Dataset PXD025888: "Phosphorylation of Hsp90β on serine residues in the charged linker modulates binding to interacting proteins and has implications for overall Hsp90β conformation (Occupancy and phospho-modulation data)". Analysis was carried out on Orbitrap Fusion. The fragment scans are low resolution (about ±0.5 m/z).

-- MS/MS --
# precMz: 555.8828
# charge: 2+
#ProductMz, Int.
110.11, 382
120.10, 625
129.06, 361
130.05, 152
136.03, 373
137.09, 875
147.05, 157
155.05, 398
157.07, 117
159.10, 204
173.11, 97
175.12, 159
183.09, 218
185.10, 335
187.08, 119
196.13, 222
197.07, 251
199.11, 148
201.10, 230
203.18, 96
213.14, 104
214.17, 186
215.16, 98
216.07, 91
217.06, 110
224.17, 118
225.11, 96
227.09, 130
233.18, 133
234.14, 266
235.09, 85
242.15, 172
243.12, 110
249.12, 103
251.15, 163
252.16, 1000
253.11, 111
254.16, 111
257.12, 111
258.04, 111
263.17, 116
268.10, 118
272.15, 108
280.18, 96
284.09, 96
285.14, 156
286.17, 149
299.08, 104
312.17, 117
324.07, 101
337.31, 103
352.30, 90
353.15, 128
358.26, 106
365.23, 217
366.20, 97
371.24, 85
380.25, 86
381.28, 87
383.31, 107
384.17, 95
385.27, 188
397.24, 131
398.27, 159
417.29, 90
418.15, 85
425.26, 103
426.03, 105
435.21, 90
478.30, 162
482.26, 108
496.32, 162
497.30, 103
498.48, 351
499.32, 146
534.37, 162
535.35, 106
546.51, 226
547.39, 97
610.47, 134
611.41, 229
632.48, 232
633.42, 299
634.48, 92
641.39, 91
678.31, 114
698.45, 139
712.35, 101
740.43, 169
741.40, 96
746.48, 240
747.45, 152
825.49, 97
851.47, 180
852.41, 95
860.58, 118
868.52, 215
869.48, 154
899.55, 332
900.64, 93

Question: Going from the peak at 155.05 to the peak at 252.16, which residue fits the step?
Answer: That is a gap of 97.11, so it matches proline (P) (residue mass 97.05).

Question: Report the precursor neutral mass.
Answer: Neutral mass: 1109.751 Da; formula: (m/z − 1.00728) × 2.

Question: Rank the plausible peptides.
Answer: K(+8)NAIVVLIPK(+8) 99%

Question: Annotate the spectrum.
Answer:
y1 155.05
y2 252.16
y3 365.23
y4 478.30
y8 860.58
b2 251.15
b4 435.21
b5 534.37
b6 633.42
b7 746.48
y1-18 137.09
b2-18 233.18
b4-18 417.29
b2-17 or y2-18 234.14
b6+i 634.48

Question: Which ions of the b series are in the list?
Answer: b2, b4, b5, b6 and b7.

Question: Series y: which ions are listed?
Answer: y1, y2, y3, y4 and y8.

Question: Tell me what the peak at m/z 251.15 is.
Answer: m/z 251.15 corresponds to b2, i.e. the first 2 residues (KN), charge 1+.

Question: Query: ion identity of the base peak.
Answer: The ion y2 accounts for m/z 252.16: the last 2 residues (PK), charge 1+.